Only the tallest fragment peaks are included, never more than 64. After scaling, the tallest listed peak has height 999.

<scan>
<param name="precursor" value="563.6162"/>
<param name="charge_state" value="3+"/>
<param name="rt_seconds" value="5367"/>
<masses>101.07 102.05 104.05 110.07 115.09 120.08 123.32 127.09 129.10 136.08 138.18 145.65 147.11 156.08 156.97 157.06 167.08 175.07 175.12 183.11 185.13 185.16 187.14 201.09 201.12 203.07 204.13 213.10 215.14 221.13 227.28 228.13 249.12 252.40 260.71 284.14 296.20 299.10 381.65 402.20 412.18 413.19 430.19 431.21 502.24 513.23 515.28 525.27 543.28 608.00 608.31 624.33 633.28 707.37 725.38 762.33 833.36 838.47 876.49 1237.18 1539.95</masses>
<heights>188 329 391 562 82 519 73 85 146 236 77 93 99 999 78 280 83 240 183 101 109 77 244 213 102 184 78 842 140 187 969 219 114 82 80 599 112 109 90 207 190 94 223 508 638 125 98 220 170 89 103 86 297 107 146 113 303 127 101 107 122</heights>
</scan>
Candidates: {"SDGGLLVTLAEMAFAGH": "99%"}
PTMs: none
Elemental formula: C74H117N19O24S
Precursor mass error: +1.7 ppm
Backbone bonds with an ion: 11 of 16
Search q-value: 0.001
Precursor neutral mass: 1687.827 Da
Specificity: one end was not made by the enzyme
Annotated peaks:
y1 +H 156.08
y2 +G 213.10
y3 +A 284.14
y4 +F 431.21
y5 +A 502.24
y6 +M 633.28
y7 +E 762.33
y8 +A 833.36
b2 +SD 203.07
b5 +GGL 430.19
b6 +L 543.28
y4-H2O 413.19
b4-H2O 299.10
b5-H2O 412.18
b6-H2O 525.27
b7-H2O 624.33
b8-H2O 725.38
b9-H2O 838.47
a2 175.07
a5 402.20
internal-VT-H2O 183.11
internal-LA 185.13
internal-TL-CO 187.14
internal-AE 201.09
internal-VT 201.12
internal-TL 215.14
internal-GGL 228.13
immonium E 102.05
immonium M 104.05
immonium H 110.07
immonium F 120.08

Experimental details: Digestion enzyme: trypsin. Ions fragmented via HCD.